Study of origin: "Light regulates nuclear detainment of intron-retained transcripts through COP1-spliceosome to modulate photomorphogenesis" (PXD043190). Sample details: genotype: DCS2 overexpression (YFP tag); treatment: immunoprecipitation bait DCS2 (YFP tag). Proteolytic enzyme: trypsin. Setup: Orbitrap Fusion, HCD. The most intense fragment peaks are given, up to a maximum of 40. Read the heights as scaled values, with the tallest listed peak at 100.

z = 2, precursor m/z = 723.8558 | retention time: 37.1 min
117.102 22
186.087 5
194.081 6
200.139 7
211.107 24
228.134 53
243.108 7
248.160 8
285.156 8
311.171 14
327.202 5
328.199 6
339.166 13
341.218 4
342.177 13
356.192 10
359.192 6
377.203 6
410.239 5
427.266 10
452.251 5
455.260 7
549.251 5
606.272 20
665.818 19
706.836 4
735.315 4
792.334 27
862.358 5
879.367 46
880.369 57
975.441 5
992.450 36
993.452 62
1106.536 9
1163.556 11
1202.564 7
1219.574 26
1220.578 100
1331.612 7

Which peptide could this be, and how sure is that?
VQGGILSGEGGDETK 0.99

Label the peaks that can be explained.
* 186.087 = int. QG
* 200.139 = a2
* 211.107 = b2-NH3
* 228.134 = b2
* 243.108 = int. QGG
* 248.160 = y2
* 285.156 = b3
* 341.218 = int. GGIL
* 342.177 = b4
* 356.192 = int. QGGI
* 359.192 = y3-H2O
* 377.203 = y3
* 427.266 = a5
* 455.260 = b5
* 549.251 = y5
* 606.272 = y6
* 735.315 = y7
* 792.334 = y8
* 879.367 = y9
* 992.450 = y10
* 1219.574 = y13

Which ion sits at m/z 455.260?
For m/z 455.260, the assignment is b5: the first 5 residues (VQGGI), charge 1+.

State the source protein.
Heat shock 70 kDa protein BIP1 (BIP1, Q9LKR3), residues 406 to 420; it is shared, with other genes numbering 4.